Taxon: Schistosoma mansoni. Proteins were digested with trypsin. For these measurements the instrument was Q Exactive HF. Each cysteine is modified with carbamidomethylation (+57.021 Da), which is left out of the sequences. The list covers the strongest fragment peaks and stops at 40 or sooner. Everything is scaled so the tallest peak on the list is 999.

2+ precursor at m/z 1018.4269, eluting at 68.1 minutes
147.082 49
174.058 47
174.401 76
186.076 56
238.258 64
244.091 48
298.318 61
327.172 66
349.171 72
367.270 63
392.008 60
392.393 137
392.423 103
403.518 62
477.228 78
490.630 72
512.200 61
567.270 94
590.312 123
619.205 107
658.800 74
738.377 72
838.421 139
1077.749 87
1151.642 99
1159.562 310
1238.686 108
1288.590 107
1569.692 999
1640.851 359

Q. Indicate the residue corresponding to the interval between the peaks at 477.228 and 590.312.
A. For a gap of 113.084, the match is leucine or isoleucine (L/I), with residue mass 113.084.

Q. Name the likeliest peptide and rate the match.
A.
- (ac)-MDSNEEEYGTTFLQSDK (high)

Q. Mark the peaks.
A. 349.171 = y3 +SDK | 477.228 = y4 +Q | 590.312 = y5 +L | 838.421 = y7 +TF | 1159.562 = y10 +YGT | 1288.590 = y11 +E | 174.058 = b1 +(ac)-M | 619.205 = b5

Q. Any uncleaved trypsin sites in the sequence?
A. Zero.